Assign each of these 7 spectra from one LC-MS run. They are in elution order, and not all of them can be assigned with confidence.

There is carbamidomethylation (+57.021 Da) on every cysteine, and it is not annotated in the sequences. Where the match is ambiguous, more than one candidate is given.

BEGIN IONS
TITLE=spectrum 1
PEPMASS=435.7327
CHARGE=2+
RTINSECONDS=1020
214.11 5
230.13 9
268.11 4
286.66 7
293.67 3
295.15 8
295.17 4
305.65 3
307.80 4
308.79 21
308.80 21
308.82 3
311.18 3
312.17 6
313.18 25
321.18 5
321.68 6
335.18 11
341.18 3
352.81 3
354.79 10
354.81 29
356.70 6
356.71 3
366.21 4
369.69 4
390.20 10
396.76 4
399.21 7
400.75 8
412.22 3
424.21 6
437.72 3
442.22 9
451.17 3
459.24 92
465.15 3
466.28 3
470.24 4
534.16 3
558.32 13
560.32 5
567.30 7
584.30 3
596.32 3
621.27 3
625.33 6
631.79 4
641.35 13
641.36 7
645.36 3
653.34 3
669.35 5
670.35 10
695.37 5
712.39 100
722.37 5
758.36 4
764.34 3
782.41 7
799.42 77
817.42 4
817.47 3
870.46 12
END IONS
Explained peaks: 312.17 [y2 +HR] | 459.24 [y3 +F] | 558.32 [y4 +V] | 641.35 [y5 +T(-h2o)] | 321.18 [y5++] | 712.39 [y6 +A] | 356.70 [y6++] | 799.42 [y7 +S] | 412.22 [b5] | 295.15 [y2-NH3] | 442.22 [y3-NH3] | 870.46 [prec] | 341.18 [internal SAT(-h2o)V]
Best hit: ASAT(-h2o)VFHR 90%

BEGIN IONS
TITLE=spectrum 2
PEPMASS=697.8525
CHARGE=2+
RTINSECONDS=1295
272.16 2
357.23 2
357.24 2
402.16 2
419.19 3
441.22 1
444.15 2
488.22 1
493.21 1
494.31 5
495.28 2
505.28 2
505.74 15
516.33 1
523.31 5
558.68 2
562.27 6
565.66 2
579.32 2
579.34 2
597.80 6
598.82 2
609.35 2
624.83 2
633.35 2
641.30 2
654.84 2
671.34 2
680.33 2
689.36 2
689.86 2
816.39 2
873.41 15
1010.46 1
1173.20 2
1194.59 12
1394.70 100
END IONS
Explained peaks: 419.19 [y3 +RDE] | 816.39 [y8] | 873.41 [y9 +G] | 1010.46 [y10 +H] | 505.74 [y10++] | 562.27 [y11++ +L] | 1194.59 [y12 +A] | 597.80 [y12++] | 272.16 [b3 +SLA] | 579.32 [b6 +LHG] | 402.16 [y3-NH3] | 1394.70 [prec]
Best hit: SLALHGGPSGVRDE 90%

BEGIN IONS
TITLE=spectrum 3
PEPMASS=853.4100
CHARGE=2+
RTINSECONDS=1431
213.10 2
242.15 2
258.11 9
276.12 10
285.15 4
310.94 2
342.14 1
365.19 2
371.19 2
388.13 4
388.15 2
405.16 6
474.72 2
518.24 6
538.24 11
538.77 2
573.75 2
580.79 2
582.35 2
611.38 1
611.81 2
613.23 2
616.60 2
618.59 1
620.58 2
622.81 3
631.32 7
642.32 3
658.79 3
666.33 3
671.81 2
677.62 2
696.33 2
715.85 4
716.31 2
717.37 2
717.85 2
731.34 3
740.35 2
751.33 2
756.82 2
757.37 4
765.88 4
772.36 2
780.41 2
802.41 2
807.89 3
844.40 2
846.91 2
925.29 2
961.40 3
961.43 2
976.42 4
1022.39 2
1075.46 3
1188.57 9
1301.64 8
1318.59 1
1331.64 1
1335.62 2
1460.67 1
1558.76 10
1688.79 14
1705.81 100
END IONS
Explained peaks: 276.12 [y2 +QE] | 405.16 [y3 +E] | 518.24 [y4 +L] | 631.32 [y5 +L] | 696.33 [y12++] | 976.42 [b9] | 538.24 [b10++ +V] | 1188.57 [b11 +L] | 1301.64 [b12 +L] | 715.85 [b13++ +E] | 1558.76 [b14 +Q] | 258.11 [y2-H2O] | 388.13 [y3-NH3] | 1460.67 [y13-H2O] | 731.34 [y13-NH3++] | 642.32 [b12-H2O++] | 844.40 [prec-H2O++] | 1705.81 [prec] | 371.19 [internal LEQ]
Best hit: NISGTNHDHVLLEQE 99%

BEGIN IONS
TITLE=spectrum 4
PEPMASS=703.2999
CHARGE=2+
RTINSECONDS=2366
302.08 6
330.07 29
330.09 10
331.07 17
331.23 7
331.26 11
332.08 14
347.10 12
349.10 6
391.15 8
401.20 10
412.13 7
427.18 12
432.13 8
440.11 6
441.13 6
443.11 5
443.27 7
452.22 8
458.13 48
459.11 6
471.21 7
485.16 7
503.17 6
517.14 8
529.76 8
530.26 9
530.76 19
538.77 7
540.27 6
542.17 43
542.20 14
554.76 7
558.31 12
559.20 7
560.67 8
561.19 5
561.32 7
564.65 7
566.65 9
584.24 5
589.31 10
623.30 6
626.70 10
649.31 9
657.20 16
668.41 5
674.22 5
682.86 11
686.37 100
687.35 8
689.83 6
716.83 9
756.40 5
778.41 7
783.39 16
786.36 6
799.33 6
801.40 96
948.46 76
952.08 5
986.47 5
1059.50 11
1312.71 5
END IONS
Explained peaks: 331.23 [y3 +ALK] | 589.31 [y5 +EE] | 686.37 [y6 +P] | 801.40 [y7 +D] | 401.20 [y7++] | 948.46 [y8 +F] | 1059.50 [y9 +Q(-nh3)] | 530.26 [y9++] | 623.30 [y11++ +GE] | 347.10 [b3 +CGE] | 458.13 [b4 +Q(-nh3)] | 783.39 [y7-H2O] | 427.18 [internal PEEA]
Best hit: CGEQ(-nh3)FDPEEALK 70% / something else 30%

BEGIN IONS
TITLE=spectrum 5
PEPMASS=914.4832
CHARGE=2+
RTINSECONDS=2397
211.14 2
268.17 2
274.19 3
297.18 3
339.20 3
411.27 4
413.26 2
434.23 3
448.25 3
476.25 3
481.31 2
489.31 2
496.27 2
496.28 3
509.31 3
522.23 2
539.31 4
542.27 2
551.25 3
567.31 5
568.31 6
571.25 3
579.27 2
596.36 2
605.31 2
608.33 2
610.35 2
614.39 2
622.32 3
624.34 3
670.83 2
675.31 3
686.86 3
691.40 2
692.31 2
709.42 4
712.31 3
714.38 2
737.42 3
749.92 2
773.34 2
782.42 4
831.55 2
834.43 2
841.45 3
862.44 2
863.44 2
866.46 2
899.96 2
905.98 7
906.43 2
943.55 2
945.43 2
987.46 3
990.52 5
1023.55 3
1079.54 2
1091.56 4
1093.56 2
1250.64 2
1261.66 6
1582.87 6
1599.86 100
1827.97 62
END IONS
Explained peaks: 990.52 [y9] | 1091.56 [y10 +T] | 1261.66 [y12 +GL] | 1599.86 [y16] | 496.28 [b5] | 567.31 [b6 +A] | 624.34 [b7 +G] | 737.42 [b8 +L] | 1023.55 [b11 +TGQ] | 622.32 [y12-H2O++] | 686.86 [y14-NH3++] | 709.42 [a8] | 905.98 [prec-NH3++] | 1827.97 [prec] | 211.14 [internal PL] | 268.17 [internal PLG] | 509.31 [internal PLGAGL]
Best hit: VEPLGAGLTGQDTTDIIK 75% / something else 25%

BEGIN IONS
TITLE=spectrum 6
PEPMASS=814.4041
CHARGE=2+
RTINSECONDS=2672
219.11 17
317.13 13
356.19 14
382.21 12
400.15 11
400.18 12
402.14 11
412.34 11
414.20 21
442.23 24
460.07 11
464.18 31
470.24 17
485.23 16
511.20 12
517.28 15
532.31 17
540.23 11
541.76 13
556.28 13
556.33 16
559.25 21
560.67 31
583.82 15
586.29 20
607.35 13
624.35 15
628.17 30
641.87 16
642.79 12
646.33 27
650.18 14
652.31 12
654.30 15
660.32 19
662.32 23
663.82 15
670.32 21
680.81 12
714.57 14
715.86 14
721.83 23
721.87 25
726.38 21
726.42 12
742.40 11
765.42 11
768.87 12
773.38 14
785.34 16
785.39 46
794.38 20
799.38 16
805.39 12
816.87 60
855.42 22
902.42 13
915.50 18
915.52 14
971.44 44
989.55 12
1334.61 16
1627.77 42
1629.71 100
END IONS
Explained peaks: 464.18 [y4] | 773.38 [y7 +PIV] | 902.42 [y8 +E] | 414.20 [b5] | 485.23 [b6 +A] | 556.28 [b7 +A] | 726.38 [b9 +GL] | 855.42 [b10 +E] | 805.39 [prec-H2O++]
Best hit: AEAAAAAGLEPIVCVGE 75% / something else 25%

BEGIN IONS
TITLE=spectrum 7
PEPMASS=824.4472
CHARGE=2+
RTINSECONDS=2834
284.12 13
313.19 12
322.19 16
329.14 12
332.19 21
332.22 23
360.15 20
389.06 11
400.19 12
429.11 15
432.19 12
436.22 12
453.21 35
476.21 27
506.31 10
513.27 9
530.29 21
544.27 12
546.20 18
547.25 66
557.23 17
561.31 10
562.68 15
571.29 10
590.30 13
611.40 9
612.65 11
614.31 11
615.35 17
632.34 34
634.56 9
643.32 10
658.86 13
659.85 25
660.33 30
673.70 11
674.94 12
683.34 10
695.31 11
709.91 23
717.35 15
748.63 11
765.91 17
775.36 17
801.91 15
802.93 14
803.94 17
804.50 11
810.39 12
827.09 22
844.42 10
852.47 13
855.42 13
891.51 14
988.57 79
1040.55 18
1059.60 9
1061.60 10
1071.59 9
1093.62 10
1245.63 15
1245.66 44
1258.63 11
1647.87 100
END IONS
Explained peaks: 322.19 [y2 +FR] | 506.31 [y4 +LA] | 891.51 [y8] | 988.57 [y9 +P] | 1059.60 [y10 +A] | 530.29 [y10++] | 1245.66 [y12 +GE] | 658.86 [y13++ +A] | 332.19 [b3 +IAF] | 660.33 [b7] | 844.42 [b9 +PS] | 571.29 [b6-H2O] | 329.14 [internal AGEA]
Best hit: IAFAGEAPSGQILAFR 99%

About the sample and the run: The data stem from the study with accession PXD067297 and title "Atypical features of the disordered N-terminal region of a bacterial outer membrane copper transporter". Organism(s): Caulobacter vibrioides NA1000. Caulobacter vibrioides strains with mutated or truncated PcoB (outer membrane copper transporter) and PcoA were compared by proteomics of periplasmic/outer membrane fractions. The study asks how the PcoB N-terminal domain affects PcoA and PcoB abundance and stability. Periplasmic/OM extraction with Zwittergent, FASP digestion with trypsin or trypsin/Glu-C, nanoElute C18 column, timsTOF Pro PASEF, Mascot search. Experimental condition: strain: NA1000; medium: PYE. Proteolysis was carried out with trypsin. Spectra were acquired on timsTOF Pro.